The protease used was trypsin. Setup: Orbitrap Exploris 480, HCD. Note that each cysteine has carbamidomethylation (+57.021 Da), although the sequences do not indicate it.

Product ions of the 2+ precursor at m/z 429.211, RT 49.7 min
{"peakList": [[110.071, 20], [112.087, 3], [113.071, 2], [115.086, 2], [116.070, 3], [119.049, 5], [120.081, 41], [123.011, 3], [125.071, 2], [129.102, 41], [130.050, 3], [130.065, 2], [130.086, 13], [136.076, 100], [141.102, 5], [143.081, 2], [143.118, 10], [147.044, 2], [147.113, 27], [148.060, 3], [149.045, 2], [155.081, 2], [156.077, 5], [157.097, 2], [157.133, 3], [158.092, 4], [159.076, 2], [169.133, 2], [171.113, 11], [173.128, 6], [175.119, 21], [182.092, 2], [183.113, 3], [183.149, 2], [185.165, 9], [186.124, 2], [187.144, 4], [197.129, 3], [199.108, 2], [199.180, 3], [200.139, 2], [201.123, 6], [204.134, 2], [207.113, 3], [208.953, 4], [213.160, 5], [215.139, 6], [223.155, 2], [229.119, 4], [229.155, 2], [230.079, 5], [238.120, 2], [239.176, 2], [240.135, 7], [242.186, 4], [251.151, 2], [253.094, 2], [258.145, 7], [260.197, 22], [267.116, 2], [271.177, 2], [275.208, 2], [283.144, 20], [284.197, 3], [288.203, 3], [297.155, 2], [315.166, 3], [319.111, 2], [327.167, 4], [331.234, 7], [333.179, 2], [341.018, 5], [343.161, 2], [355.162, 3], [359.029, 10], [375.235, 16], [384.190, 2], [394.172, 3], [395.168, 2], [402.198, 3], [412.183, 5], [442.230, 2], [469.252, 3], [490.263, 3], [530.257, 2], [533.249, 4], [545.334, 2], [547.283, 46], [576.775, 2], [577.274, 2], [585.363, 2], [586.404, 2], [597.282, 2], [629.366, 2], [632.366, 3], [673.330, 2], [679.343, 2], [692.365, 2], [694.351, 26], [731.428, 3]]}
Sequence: YFGDSLR
Assignment confidence: 0.99
PTMs: none
Chemical formula: C39H56N10O12
Share of listed intensity explained: 44%
Neutral mass: 856.407 Da
Peptide ends: one end was not made by the enzyme
Residues the ladder does not order: none
Matched peaks: 112.09: imm. R-NH3, 120.08: imm. F, 136.08: imm. Y, 158.09: y1-NH3, 173.13: SL-CO internal, 175.12: y1, 183.11: SL-H2O internal, 201.12: SL internal, 271.18: y2-NH3, 283.14: a2, 288.20: y2, 375.24: y3, 490.26: y4, 530.26: y5-NH3, 547.28: y5, 694.35: y6